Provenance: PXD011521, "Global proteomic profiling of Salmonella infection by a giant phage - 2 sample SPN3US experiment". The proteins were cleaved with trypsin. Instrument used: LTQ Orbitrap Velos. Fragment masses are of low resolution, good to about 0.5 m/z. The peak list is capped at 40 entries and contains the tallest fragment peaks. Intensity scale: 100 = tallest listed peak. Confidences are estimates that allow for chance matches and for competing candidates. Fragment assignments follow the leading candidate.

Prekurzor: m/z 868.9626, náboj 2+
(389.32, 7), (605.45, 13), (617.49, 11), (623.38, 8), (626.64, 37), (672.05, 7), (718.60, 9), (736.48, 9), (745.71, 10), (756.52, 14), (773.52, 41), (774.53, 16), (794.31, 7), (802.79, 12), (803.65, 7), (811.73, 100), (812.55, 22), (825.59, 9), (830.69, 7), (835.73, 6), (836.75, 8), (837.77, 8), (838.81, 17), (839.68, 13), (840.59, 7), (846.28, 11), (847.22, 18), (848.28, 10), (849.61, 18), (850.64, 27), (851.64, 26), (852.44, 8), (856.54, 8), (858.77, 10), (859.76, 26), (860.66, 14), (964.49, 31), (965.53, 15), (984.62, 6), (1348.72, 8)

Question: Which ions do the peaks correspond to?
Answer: y3 +TIR = 389.32, y5 +VE = 617.49, y6 +R = 773.52, y10(2+) = 626.64, y14(2+) = 811.73, b6 = 623.38, b7 +I = 736.48, b8 +L = 849.61, b9 +D = 964.49, b12 +RVE = 1348.72, y6-NH3 = 756.52, y8-NH3 = 984.62, y14-H2O(2+) = 802.79, b6-H2O = 605.45, y6+i = 774.53, b9+i = 965.53

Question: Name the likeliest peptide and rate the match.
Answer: DALGEHILDRVETIR [99%]

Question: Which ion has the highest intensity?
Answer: The peak at m/z 811.73 comes from y14(2+), that is, the last 14 residues (ALGEHILDRVETIR), charge 2+.

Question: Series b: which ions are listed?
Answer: b6, b7, b8, b9 and b12.